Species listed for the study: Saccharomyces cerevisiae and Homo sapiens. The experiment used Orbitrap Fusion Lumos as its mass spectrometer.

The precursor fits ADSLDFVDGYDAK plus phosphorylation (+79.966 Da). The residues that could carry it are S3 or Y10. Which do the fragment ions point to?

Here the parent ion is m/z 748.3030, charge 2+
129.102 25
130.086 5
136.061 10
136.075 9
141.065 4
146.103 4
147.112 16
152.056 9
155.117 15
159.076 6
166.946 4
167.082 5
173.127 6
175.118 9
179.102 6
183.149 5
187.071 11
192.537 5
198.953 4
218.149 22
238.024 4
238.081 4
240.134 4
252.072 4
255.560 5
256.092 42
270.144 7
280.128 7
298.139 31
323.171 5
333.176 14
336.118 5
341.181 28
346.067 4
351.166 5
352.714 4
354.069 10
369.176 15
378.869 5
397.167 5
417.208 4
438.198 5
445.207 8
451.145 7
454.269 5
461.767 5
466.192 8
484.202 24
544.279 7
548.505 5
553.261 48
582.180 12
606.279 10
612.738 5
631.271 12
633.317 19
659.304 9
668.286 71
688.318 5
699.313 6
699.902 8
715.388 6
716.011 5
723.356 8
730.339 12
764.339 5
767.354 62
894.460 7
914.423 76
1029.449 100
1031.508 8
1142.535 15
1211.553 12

Agreement with y6+ at 668.286, y8+ at 914.423 and y9+ at 1029.449 is found for S3 but not for Y10. Site assignment: S3 (ADS(+79.97)LDFVDGYDAK).

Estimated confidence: firm, 99%
Labelled peaks:
ion	m/z
y9+	1029.45
y8+	914.42
y6+	668.29
y7+	767.35
y5+	553.26
b3-H3PO4+	256.09
y1-H2O+	129.10
b5-H3PO4+	484.20
y2+	218.15
y1+	147.11
b4-H3PO4+	369.18
y10+	1142.54
y3+	333.18
b7-H3PO4+	730.34
b5+	582.18
y11-H3PO4+	1211.55
b6-H3PO4+	631.27
b2+	187.07
y11-H3PO4++	606.28
b3+	354.07
imm Y	136.08
internal DGYD	451.15
precursor-H3PO4++	699.31
a2+	159.08
internal DGY	336.12
y1-NH3+	130.09